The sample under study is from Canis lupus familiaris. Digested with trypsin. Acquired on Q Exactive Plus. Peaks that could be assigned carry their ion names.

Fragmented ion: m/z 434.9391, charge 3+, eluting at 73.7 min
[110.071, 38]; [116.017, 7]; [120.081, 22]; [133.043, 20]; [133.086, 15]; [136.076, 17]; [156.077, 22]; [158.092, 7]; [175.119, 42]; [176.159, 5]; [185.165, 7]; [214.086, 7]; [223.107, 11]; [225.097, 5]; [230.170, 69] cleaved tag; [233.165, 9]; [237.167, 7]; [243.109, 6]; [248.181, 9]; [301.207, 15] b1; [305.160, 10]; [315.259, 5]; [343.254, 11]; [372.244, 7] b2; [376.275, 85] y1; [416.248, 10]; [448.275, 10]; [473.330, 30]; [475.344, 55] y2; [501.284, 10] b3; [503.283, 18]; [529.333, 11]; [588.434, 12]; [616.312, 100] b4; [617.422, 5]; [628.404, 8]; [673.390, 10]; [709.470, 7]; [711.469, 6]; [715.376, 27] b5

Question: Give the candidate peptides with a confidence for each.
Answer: [+229.1629]-AAEDVLVK[+229.1629]
Match confidence: 99%